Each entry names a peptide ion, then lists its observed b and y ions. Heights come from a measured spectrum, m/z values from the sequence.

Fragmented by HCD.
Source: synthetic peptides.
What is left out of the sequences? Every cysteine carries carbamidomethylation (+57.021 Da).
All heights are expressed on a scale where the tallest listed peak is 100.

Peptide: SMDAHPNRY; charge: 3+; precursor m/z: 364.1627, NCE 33
549.278,100% <y4>
343.672,10% <y5^2+>
452.225,7% <y3>
686.337,6% <y5>
436.704,5% <y7^2+>
275.143,4% <y4^2+>
757.374,3% <y6>
219.080,2% <b2>
338.182,2% <y2>
379.191,2% <y6^2+>
872.401,2% <y7>

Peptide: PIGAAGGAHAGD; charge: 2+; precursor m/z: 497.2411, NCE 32
783.338,100% <y10>
211.144,35% <b2>
399.162,30% <y4>
655.279,27% <y8>
896.422,24% <y11>
584.242,22% <y7>
366.693,21% <b9^2+>
268.166,20% <b3>
339.203,12% <b4>
726.317,11% <y9>
134.045,10% <y1>
595.320,9% <b8>
402.212,6% <b10^2+>
527.221,6% <y6>
410.240,5% <b5>
262.103,3% <y3>
470.199,3% <y5>

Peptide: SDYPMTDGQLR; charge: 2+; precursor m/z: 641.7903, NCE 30
917.451,100% <y8>
459.229,74% <y8^2+>
689.358,48% <y6>
820.398,39% <y7>
473.283,23% <y4>
540.761,18% <y9^2+>
588.310,16% <y5>
203.066,10% <b2>
175.119,5% <y1>
366.130,5% <b3>
463.182,5% <b4>
1080.514,5% <y9>
288.203,3% <y2>
416.262,1% <y3>